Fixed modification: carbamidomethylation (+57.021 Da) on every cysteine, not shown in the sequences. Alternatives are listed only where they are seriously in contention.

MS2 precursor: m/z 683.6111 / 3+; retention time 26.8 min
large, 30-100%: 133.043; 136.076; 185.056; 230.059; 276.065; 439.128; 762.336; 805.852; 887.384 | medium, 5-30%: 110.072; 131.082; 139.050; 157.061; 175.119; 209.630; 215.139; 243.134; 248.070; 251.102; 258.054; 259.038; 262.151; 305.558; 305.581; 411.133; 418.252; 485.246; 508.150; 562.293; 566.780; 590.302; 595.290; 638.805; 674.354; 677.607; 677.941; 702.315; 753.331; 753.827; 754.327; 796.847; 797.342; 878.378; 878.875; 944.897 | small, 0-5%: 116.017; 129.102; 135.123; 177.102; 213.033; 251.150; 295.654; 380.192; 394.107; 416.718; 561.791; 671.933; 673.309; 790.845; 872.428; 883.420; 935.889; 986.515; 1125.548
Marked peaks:
175.119 → y1+ +R
262.151 → y2+ +S
418.252 → y3+ +R
209.630 → y3++
590.302 → y5+ +GD
295.654 → y5++
416.718 → y7++ +LE
485.246 → y8++ +H
566.780 → y9++ +Y
595.290 → y10++ +G
638.805 → y11++ +S
762.336 → y13++ +CS
805.852 → y14++ +S
887.384 → y15++ +Y
944.897 → y16++ +D
276.065 → b2+ +CD
439.128 → b3+ +Y
702.315 → y6-NH3+
753.331 → y13-H2O++
753.827 → y13-NH3++
796.847 → y14-H2O++
797.342 → y14-NH3++
878.378 → y15-H2O++
878.875 → y15-NH3++
935.889 → y16-H2O++
258.054 → b2-H2O+
508.150 → b4-H2O+
133.043 → a1+
248.070 → a2+
411.133 → a3+
677.607 → precursor-H2O+++
677.941 → precursor-NH3+++
215.139 → int(LE-CO)
243.134 → int(LE)
251.102 → int(YS)
251.150 → int(HL)
380.192 → int(HLE)
110.072 → imm(H)
136.076 → imm(Y)
754.327 → y13-NH3++ isotope
Assignment: CDYSCSSGYHLEGDRSR 0.99
Calculated monoisotopic mass: 2047.8112 Da; Error: +0.1 ppm; Precursor neutral mass: 2047.811 Da; Residues whose order the peaks leave open: C5-S6, L11-E12, G13-D14

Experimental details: Origin (species): Mus musculus. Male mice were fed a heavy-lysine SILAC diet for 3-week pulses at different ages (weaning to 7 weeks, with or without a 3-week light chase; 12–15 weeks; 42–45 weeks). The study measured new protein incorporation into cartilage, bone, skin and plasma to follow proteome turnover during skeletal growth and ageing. The protein sample was treated with trypsin for digestion. MS2 fragmentation method: HCD.